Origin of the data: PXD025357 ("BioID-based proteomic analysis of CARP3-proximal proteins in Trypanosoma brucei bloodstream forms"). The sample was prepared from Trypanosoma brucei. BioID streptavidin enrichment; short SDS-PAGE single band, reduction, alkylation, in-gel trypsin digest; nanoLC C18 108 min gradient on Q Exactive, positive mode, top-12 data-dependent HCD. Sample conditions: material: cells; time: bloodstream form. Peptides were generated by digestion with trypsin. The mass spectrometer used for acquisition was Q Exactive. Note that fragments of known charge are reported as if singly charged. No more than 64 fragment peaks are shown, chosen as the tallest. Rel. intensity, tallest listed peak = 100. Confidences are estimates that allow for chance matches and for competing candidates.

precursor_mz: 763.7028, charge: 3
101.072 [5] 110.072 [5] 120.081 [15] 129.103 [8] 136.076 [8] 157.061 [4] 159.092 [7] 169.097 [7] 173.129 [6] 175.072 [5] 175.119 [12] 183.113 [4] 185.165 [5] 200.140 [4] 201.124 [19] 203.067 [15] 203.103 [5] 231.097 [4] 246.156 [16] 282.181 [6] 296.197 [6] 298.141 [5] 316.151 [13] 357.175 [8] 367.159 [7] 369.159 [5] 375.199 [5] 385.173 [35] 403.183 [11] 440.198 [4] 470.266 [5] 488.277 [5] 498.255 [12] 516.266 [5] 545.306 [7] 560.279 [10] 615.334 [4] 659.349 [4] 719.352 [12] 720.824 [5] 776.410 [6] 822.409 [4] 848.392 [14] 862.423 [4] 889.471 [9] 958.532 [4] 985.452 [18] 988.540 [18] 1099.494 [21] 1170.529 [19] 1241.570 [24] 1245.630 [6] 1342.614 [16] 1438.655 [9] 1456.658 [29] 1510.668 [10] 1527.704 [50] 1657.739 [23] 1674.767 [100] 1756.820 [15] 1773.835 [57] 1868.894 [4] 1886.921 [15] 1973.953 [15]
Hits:
1. SDLSLVFANTAANHEC[Propionamide]GLEAR: 0.90
Modifications: propionamide on C16; Molecular formula: C96H153N29O34S; Precursor mass error: +0.4 ppm; Matched intensity: 79%; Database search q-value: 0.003; Taxon: Trypanosoma brucei; Observed mass: 2288.087 Da; Stretches of unproven order: S1-D2, G17-L18
Assignments: 1674.767 = y15 | 1773.835 = y16 | 1527.704 = y14 | 385.173 = b4-H2O | 1456.658 = y13 | 1241.570 = y11 | 1657.739 = y15-NH3 | 1099.494 = y9 | 1170.529 = y10 | 201.124 = internal LS | 985.452 = y8 | 246.156 = y2 | 1342.614 = y12 | 1886.921 = y17 | 203.067 = b2 | 1756.820 = y16-NH3 | 120.081 = Imm-F | 1973.953 = y18 | 848.392 = y7 | 316.151 = b3 | 498.255 = b5-H2O | 719.352 = y6 | 175.119 = y1 | 403.183 = b4 | 1510.668 = y14-NH3 | 1438.655 = y13-H2O | 545.306 = y5 | 173.129 = internal LS-CO | 516.266 = b5 | 298.141 = b3-H2O | 375.199 = y3 | 175.072 = a2 | 110.072 = Imm-H | 183.113 = internal LS-H2O | 615.334 = b6 | 1868.894 = y17-H2O